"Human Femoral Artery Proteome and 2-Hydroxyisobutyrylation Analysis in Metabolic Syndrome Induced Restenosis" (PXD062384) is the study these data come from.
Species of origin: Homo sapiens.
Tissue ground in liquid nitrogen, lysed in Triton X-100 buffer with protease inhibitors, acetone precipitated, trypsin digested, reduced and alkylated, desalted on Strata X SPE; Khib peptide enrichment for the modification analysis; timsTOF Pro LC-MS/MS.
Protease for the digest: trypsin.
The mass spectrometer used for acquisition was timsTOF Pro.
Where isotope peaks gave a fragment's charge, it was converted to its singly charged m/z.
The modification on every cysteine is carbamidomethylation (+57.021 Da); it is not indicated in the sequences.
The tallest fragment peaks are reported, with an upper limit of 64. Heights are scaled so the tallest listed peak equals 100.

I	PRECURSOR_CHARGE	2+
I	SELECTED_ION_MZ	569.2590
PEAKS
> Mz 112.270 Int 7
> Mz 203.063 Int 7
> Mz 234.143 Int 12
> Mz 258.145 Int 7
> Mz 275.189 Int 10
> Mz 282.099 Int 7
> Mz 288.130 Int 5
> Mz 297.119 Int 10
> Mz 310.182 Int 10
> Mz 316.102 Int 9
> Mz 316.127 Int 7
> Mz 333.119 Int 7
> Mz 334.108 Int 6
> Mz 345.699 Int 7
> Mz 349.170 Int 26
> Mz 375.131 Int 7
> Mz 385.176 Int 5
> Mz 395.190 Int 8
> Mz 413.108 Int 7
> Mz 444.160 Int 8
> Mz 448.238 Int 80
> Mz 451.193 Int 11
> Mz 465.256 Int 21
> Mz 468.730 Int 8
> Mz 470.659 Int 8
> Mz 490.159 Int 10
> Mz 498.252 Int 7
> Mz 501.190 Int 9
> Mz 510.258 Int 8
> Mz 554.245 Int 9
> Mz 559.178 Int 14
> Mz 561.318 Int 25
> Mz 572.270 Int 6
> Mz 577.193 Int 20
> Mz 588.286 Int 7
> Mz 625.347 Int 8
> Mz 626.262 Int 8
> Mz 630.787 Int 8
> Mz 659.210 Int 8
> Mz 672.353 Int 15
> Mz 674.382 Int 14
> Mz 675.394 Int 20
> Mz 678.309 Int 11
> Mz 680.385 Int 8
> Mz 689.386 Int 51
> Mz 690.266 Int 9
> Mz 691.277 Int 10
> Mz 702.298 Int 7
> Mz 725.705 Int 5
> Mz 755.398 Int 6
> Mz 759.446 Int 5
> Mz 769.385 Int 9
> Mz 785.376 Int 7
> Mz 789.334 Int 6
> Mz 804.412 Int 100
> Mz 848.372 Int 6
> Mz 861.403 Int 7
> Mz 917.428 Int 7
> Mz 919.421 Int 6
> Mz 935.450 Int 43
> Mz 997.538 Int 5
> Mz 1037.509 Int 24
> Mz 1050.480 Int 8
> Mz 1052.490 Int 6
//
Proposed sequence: SDMDQIVN(deam)SK
Chance of being right: 0.99
Formula: C45H76N12O20S | Bond coverage: 8 of 9 | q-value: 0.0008 | Residues the ladder does not order: S9-K10
Ions assigned: 804.41 = y7+, 448.24 = y4+, 689.39 = y6+, 935.45 = y8+, 349.17 = y3+, 561.32 = y5+, 577.19 = b5+, 672.35 = y6-NH3+, 559.18 = b5-H2O+, 234.14 = y2+, 490.16 = int(DMDQ), 316.10 = b3-H2O+, 690.27 = b6+, 1050.48 = y9+, 375.13 = int(MDQ), 917.43 = y8-H2O+, 203.06 = b2+, 789.33 = b7+, 334.11 = b3+